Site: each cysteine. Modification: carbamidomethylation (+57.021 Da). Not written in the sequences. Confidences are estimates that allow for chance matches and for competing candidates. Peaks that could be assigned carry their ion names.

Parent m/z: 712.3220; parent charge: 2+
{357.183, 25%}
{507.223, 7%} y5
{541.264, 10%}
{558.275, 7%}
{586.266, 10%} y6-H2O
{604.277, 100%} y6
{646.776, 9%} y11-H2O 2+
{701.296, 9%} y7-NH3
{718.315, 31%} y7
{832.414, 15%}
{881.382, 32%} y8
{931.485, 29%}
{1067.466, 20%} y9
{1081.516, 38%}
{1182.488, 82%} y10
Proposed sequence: LQDWYNPGS[+27.9949]MGK
Conf.: 85%
Modifications: formylation on S9
Calculated monoisotopic mass: 1422.6238 Da
Error: +4.0 ppm
Protein: Photosystem I chlorophyll a/b-binding protein 3-1, chloroplastic (LHCA3, Q9SY97)
Neutral mass: 1422.629 Da

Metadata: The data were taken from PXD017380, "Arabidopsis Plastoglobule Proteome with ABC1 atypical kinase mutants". Taxonomy: Arabidopsis thaliana. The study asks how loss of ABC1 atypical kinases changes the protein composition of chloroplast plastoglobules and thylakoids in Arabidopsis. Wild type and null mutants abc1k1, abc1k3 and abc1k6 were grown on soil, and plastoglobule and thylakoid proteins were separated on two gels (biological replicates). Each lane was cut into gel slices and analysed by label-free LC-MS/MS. Recorded for this sample: strain: Col-0; time: 2.5 weeks growth; medium: soil, 16 hour photoperiod. Protease for the digest: trypsin. MS used: Q Exactive.